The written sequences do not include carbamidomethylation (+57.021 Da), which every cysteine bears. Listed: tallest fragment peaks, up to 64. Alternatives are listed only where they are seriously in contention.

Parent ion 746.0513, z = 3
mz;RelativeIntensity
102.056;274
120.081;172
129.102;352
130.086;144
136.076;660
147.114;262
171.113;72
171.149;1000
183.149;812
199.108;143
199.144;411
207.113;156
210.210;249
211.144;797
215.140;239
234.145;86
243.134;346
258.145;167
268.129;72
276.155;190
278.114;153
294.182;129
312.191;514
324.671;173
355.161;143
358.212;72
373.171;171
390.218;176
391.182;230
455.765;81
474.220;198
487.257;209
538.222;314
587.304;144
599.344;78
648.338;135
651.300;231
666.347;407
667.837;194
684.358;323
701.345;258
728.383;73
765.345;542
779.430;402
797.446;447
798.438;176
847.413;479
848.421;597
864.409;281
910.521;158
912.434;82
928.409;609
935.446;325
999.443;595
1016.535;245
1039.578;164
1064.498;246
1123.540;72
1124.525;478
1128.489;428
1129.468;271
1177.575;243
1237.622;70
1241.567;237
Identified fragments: 147.114 y1 +K, 276.155 y2 +E, 391.182 y3 +D, 538.222 y4 +M(+15.99), 651.300 y5 +L, 765.345 y6 +N, 928.409 y7 +Y, 999.443 y8 +A, 1128.489 y9 +E, 1241.567 y10 +L, 199.144 b2 +VV, 129.102 y1-H2O, 130.086 y1-NH3, 258.145 y2-H2O, 373.171 y3-H2O, 474.220 y4-CH4SO, 587.304 y5-CH4SO, 701.345 y6-CH4SO, 864.409 y7-CH4SO, 935.446 y8-CH4SO, 1177.575 y10-CH4SO, 171.149 a2, 294.182 PLT-H2O internal, 312.191 PLT internal, 599.344 PTSSIL internal, 102.056 imm(E), 136.076 imm(Y)
Sequence: VVPLTPTSSILEAYNLM(+15.99)DEK (confidence 0.99)
Mods: oxidation on M17 | Calculated mass: 2235.1345 Da | Error: -1.1 ppm | Matched intensity: 50% | Source protein: inorganic diphosphatase (ppaC, Q18D73) | Location: 75-94 | Organism: Clostridioides difficile | Residues the ladder does not order: P3-I10

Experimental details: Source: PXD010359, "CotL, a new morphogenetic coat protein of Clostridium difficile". The analysed material came from Clostridioides difficile 630. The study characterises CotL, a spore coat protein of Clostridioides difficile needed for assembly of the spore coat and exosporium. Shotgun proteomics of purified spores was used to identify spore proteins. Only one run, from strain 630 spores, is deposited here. Protease for the digest: trypsin. Acquisition details: instrument Q Exactive HF, fragmentation HCD.